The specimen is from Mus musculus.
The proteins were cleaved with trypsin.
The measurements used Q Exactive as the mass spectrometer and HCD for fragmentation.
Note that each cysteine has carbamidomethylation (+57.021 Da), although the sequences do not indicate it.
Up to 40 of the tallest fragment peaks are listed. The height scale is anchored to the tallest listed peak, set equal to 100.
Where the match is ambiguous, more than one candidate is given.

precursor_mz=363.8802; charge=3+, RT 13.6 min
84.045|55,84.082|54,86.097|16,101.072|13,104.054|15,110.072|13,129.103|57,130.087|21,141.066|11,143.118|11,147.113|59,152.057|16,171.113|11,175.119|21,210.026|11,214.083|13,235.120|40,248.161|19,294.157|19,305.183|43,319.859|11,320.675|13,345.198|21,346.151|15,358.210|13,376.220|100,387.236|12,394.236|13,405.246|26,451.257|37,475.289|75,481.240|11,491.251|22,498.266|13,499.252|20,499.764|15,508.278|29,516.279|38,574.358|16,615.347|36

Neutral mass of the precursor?
1088.619 Da. Working: subtract the proton mass 1.00728 from the m/z, then multiply by 3.

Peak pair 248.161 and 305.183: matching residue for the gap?
Taking the difference yields 57.022, in agreement with glycine (G), residue mass 57.021.

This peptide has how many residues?
Residue count: 11.

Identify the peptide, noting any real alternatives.
KATSQVVAGTK, 99%

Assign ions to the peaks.
- 84.045: Q-NH3 immonium
- 84.082: K-NH3 immonium
- 101.072: Q immonium
- 129.103: y(1)-H2O
- 130.087: y(1)-NH3
- 143.118: int. VA-CO
- 147.113: y(1)
- 171.113: int. VA
- 248.161: y(2)
- 305.183: y(3)
- 358.210: prec-NH3+++
- 376.220: y(4)
- 475.289: y(5)
- 498.266: b(5)-H2O
- 499.252: b(5)-NH3
- 516.279: b(5)
- 574.358: y(6)
- 615.347: b(6)

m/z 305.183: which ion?
That peak, m/z 305.183, is y(3): the last 3 residues (GTK), charge 1+.

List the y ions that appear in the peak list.
y1, y2, y3, y4, y5 and y6.

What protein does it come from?
Kininogen-1 (Kng1, O08677), residues 305 to 315.

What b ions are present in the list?
b5 and b6.